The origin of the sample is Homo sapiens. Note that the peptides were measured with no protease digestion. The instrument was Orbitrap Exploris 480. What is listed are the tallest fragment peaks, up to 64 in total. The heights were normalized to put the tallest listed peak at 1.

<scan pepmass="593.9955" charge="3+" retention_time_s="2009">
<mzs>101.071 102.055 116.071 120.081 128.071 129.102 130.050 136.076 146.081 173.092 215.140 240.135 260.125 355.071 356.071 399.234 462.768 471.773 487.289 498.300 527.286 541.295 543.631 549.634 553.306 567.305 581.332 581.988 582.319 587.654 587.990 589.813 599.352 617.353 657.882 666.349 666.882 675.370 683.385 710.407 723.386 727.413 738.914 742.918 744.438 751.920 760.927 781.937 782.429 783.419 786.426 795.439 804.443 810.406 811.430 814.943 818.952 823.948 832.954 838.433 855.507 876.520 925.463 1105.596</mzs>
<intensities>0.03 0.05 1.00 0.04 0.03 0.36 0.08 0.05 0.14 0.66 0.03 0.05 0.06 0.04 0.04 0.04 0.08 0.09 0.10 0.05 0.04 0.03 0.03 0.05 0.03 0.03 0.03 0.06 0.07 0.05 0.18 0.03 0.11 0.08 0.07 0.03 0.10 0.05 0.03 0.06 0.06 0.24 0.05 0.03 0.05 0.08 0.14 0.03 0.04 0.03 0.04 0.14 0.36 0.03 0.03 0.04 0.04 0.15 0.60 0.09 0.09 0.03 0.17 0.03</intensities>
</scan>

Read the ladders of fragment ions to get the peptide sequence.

Taking the precursor at m/z 593.9955 with its charge of 3+, we get a neutral mass of 1778.965 Da.

The y ladder begins at 19.018 (water plus a proton) and is read from the C-terminus:
y1 116.071: +97.053 = P
y2 173.092: +57.021 = G
y3 260.125: +87.033 = S
y 675.370: +415.245 = a stretch of undetermined residues
y 838.433: +163.063 = Y
y 925.463: +87.030 = S
Gap from the last y ion to MH+: 854.51 = a stretch of undetermined residues

b-ion series, N-terminus onward, starting at 1.007 (a proton):
b1 130.050: +129.043 = possibly E
b3 399.234: +269.184 = perhaps L/I + R (order unknown)
b4 498.300: +99.066 = V
b5 599.352: +101.052 = T
b6 727.413: +128.061 = Q
b7 855.507: +128.094 = K
b9 1105.596: +250.089 = perhaps S + Y (order unknown)

Putting the steps together: <gap 129.043><gap 269.184>VTQKSY<gap 415.245>SGP. This is not a full sequence.

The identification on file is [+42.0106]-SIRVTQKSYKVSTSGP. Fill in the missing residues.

The gap of 129.043 is [+42.0106]-S, calculated 129.043.
The gap of 269.184 is IR, calculated 269.185.
The gap of 415.245 is KVST, calculated 415.243.
Calculated mass 1778.953 Da; observed 1778.965 Da.

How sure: 99%
Matched peaks:
mz,ion
116.071,y1
173.092,y2
260.125,y3
675.370,y7
838.433,y8
925.463,y9
527.286,y10^2
130.050,b1
399.234,b3
498.300,b4
599.352,b5
727.413,b6
855.507,b7
471.773,b8^2
1105.596,b9
553.306,b9^2
617.353,b10^2
666.882,b11^2
710.407,b12^2
760.927,b13^2
804.443,b14^2
832.954,b15^2
462.768,b8-18^2
657.882,b11-18^2
751.920,b13-18^2
795.439,b14-18^2
823.948,b15-18^2
102.055,a1
215.140,a2
587.990,parent-18^3
101.071,immonium Q
136.076,immonium Y